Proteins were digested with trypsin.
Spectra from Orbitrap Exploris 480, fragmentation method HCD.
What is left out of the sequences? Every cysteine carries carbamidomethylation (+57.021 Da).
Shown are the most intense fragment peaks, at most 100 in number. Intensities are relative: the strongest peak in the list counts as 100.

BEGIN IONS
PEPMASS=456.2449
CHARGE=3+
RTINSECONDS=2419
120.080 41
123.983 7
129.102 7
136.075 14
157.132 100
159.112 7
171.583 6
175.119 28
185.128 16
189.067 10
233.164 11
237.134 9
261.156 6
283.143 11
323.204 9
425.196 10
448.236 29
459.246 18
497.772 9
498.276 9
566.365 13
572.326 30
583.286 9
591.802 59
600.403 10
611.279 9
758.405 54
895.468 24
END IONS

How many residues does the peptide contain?
A total of 11 residues.

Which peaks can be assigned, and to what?
157.132	a2+
591.802	y9++
758.405	y5+
120.080	Imm-F
572.326	y4+
448.236	y6++
175.119	y1+
895.468	y6+
459.246	y3+
185.128	b2+
425.196	int GMVH
189.067	int GM
583.286	y9-NH3++
498.276	y7++ M+1
497.772	y7++
237.134	int VH

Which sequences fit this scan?
AIGMVHWIFHR (confidence 0.99)

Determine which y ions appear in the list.
y1, y3, y4, y5, y6, y7 and y9.